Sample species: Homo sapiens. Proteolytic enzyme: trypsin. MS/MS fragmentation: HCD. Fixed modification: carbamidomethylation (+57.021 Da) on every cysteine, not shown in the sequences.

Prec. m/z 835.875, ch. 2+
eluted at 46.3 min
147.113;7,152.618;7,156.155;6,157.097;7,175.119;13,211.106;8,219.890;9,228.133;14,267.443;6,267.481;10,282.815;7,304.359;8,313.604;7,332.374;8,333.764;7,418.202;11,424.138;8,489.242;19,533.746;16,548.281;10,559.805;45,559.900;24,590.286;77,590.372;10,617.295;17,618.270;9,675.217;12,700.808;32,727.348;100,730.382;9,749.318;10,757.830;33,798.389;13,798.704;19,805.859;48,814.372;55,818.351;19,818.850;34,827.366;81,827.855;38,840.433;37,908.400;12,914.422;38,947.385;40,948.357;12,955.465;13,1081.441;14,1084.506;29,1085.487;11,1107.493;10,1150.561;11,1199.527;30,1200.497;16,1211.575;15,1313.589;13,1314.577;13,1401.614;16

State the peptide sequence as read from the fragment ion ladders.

The precursor ion at m/z 835.875 carries charge 2+, so its neutral mass is 1669.735 Da.

y-ion ladder, read starting at the C-terminus, from H2O plus a proton (19.018):
y1 175.119: +156.101 = R
y3 418.202: +243.083 = a gap that may be D + Q, or E + N, or G + W (this step gives no order)
y4 489.242: +71.040 = A
y5 590.286: +101.044 = T
y6 727.348: +137.062 = H
y7 840.433: +113.085 = L/I
y8 955.465: +115.032 = D
y9 1084.506: +129.041 = E
y10 1199.527: +115.021 = D
y11 1313.589: +114.062 = N
Spacing between the final y ion and MH+: 357.15 = an unassigned stretch

The b ladder begins at 1.007 (a proton) and is read from the N-terminus:
b(n) 157.097: +156.090 = a gap that may be R, or G + V (this step gives no order)
b(n) 1081.441: +924.344 = an unassigned stretch

Between the cleavages of b 157.097 and y 1313.589, by the precursor mass: 201.06 = a gap that may be N + S (this step gives no order)

From these steps alone: <156.090><201.06>NDEDLHTA<243.083>R. I and L are not distinguished.

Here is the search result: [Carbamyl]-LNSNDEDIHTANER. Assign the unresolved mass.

Gap 156.090 -> [Carbamyl]-L (156.090)
Gap 201.06 -> NS (201.075)
Gap 243.083 -> NE (243.086)
Its calculated mass is 1669.729 Da, and the precursor gives 1669.735.

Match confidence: firm
Identified fragments:
| m/z | ion |
|---|---|
| 157.097 | b_1 |
| 175.119 | y_1 |
| 418.202 | y_3 |
| 489.242 | y_4 |
| 533.746 | y_9-H2O++ |
| 590.286 | y_5 |
| 618.270 | b_11-H2O++ |
| 700.808 | y_12++ |
| 727.348 | y_6 |
| 749.318 | y_13-NH3++ |
| 757.830 | y_13++ |
| 827.366 | prec-NH3++ |
| 840.433 | y_7 |
| 955.465 | y_8 |
| 1081.441 | b_9 |
| 1084.506 | y_9 |
| 1199.527 | y_10 |
| 1313.589 | y_11 |